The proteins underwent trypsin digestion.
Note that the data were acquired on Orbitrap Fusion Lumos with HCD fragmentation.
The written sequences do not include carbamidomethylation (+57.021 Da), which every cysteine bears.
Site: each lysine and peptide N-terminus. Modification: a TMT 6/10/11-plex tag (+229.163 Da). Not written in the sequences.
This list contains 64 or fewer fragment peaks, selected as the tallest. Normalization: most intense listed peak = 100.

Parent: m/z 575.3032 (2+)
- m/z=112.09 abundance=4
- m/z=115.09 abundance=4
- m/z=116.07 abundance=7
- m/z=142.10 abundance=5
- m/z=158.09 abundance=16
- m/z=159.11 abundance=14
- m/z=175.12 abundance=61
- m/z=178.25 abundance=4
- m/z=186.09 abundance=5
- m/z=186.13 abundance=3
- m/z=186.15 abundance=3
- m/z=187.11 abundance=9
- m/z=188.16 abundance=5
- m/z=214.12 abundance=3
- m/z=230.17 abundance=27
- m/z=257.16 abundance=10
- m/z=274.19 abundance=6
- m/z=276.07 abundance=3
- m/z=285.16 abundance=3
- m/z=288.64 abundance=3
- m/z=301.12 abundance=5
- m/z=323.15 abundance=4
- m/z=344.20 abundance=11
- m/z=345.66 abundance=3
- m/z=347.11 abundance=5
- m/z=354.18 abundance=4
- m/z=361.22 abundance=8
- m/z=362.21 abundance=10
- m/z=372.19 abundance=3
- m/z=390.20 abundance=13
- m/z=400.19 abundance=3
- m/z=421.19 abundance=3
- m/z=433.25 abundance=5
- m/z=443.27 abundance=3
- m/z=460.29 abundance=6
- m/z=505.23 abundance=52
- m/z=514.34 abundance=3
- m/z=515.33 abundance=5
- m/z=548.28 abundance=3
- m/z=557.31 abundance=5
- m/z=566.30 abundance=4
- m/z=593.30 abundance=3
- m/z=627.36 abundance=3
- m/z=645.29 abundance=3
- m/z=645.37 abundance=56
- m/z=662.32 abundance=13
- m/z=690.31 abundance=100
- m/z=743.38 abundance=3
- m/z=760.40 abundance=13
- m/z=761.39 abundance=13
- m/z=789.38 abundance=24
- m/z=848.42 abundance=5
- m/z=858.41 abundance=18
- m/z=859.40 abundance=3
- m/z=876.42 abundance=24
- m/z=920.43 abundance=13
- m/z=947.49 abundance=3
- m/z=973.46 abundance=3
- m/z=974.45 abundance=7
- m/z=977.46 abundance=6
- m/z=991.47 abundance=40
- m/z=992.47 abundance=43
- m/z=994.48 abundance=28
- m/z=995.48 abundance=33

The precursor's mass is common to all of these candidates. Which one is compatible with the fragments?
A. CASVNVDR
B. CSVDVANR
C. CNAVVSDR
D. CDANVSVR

Answer D: CDANVSVR.

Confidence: high
Peak identities: 175.12 is y1 +R, 274.19 is y2 +V, 361.22 is y3 +S, 460.29 is y4 +V, 645.37 is y6 +AN, 760.40 is y7 +D, 390.20 is b1 +C, 505.23 is b2 +D, 690.31 is b4 +AN, 789.38 is b5 +V, 876.42 is b6 +S, 158.09 is y1-17, 257.16 is y2-17, 344.20 is y3-17, 443.27 is y4-17, 557.31 is y5-17, 627.36 is y6-18, 743.38 is y7-17, 372.19 is y7-17^2+, 858.41 is b6-18, 859.40 is b6-17, 362.21 is a1, 548.28 is a3, 662.32 is a4, 761.39 is a5, 848.42 is a6, 566.30 is parent-18^2+, 159.11 is VS-28 internal, 186.09 is AN internal, 186.13 is NV-28 internal, 187.11 is VS internal, 214.12 is NV internal, 285.16 is ANV internal, 301.12 is DAN internal, 400.19 is DANV internal, 112.09 is immonium R-17, 230.17 is whole tag